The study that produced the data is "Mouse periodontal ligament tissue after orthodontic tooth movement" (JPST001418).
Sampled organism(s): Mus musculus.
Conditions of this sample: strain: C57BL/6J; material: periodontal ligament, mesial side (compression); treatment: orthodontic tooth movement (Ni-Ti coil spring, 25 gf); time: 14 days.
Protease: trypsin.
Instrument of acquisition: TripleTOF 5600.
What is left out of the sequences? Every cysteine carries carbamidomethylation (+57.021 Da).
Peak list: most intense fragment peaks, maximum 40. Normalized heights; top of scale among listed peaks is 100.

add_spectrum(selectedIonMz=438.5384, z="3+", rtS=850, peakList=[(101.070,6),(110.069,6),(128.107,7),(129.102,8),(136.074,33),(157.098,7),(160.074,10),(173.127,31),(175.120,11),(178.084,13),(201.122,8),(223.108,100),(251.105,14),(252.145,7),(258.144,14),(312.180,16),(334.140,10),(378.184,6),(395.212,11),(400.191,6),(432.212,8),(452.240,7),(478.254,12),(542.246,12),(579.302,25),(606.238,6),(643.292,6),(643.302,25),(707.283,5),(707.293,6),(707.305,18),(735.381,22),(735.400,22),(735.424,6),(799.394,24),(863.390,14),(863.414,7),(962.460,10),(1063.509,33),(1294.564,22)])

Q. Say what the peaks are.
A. 129.102 [internal VG-CO], 136.074 [imm Y], 157.098 [internal VG], 175.120 [y1+], 223.108 [a2+], 251.105 [b2+], 312.180 [y2+], 334.140 [b3-H2O+], 643.302 [y5-CH4SO+], 707.293 [y5+], 799.394 [y7-CH4SO+], 863.390 [y7+], 962.460 [y8+], 1063.509 [y9+]

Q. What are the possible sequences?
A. SYTVGVTM(ox)M(ox)HR
Chance of being right: 0.99

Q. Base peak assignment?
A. That's a2+ at m/z 223.108, in other words the first 2 residues (SY), charge 1+, minus CO.

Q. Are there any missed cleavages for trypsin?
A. The peptide contains none.